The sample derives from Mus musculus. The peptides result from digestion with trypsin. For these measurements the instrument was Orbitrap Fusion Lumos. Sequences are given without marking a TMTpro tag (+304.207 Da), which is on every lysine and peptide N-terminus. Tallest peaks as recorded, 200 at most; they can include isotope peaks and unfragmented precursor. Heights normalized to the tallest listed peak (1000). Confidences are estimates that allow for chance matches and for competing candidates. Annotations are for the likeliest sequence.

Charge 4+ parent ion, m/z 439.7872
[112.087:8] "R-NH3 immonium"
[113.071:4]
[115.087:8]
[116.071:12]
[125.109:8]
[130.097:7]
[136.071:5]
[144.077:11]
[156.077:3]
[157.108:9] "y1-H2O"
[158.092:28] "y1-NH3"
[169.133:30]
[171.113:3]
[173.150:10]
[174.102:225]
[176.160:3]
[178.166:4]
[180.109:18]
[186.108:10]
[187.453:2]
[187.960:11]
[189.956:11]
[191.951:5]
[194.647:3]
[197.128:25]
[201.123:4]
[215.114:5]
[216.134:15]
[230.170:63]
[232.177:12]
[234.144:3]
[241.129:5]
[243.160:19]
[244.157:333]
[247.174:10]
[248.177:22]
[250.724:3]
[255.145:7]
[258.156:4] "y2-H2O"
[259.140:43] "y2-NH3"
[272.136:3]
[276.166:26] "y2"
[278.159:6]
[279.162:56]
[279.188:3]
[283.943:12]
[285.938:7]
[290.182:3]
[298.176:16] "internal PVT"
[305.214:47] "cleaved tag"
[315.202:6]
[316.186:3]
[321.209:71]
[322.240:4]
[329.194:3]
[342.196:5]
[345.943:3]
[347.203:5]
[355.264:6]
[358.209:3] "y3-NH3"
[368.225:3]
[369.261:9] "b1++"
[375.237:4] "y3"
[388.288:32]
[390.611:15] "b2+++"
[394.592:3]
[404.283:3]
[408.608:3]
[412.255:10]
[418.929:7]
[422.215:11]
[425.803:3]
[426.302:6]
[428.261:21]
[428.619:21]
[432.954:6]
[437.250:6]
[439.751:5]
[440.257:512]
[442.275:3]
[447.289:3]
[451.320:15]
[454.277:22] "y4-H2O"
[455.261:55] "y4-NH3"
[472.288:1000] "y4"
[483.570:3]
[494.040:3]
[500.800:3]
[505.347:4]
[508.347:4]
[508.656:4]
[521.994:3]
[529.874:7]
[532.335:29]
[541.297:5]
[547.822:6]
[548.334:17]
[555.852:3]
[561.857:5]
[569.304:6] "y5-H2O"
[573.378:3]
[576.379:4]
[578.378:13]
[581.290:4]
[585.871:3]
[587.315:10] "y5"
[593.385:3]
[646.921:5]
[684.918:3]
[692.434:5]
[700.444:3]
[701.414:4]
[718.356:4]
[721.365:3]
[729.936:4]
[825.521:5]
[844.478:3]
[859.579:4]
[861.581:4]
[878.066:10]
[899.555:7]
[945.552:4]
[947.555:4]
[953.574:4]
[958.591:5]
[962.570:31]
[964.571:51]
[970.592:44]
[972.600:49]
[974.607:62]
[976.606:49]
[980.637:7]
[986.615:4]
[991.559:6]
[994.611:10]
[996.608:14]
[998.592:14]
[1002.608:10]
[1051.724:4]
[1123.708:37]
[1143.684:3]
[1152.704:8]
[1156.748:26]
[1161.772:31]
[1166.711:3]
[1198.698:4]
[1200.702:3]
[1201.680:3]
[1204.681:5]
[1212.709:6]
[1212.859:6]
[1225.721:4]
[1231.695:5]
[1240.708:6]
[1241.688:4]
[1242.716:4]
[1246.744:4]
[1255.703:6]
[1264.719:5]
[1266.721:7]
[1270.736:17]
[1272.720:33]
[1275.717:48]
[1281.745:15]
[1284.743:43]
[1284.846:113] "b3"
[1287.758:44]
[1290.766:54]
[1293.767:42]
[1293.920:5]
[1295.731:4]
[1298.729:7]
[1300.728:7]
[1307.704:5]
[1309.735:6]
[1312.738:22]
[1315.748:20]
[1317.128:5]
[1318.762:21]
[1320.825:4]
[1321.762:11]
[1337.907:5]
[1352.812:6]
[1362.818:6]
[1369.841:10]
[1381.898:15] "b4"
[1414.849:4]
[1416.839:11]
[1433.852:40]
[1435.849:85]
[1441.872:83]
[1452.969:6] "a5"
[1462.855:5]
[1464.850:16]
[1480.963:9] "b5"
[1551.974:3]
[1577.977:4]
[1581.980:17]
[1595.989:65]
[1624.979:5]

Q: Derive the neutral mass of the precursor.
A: That works out to 1755.120 Da: (m/z − 1.00728) × 4.

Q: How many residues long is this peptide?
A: 7 residues.

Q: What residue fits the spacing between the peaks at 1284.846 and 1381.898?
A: Spacing 97.052 -> proline (P), residue mass 97.053.

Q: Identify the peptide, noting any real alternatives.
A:
#1 KKDPVTR (fairly confident, 95%)

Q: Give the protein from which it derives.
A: Oxysterol-binding protein 1 (Osbp, Q3B7Z2), residues 773 to 779.

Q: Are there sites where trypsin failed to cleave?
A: It contains 2, located after K1 and K2.

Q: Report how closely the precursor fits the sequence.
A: Referenced to the computed m/z of 439.7870, the error is +0.5 ppm.

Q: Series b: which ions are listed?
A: b1, b2, b3, b4 and b5.